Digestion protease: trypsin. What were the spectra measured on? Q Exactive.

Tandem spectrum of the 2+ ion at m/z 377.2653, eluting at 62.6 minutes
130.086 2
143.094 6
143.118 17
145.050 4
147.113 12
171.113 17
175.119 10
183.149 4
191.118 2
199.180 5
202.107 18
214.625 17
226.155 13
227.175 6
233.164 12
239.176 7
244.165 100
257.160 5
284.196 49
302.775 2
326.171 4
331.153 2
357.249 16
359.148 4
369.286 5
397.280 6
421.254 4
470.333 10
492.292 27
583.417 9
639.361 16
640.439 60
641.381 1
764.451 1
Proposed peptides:
1. IGLLLPK (50%)
2. LGLIIPK (50%)
Measured neutral mass: 752.516 Da
Identified fragments (first sequence):
130.086 2 y1-NH3+
143.094 6 none
143.118 17 a2+
145.050 4 none
147.113 12 y1+
171.113 17 b2+
175.119 10 none
183.149 4 none
191.118 2 none
199.180 5 internal LL-CO
202.107 18 none
214.625 17 none
226.155 13 y2-H2O+
227.175 6 internal LL
233.164 12 none
239.176 7 none
244.165 100 y2+
257.160 5 none
284.196 49 b3+
302.775 2 none
326.171 4 none
331.153 2 none
357.249 16 y3+
359.148 4 none
369.286 5 a4+
397.280 6 b4+
421.254 4 none
470.333 10 y4+
492.292 27 none
583.417 9 y5+
639.361 16 none
640.439 60 y6+
641.381 1 none
764.451 1 none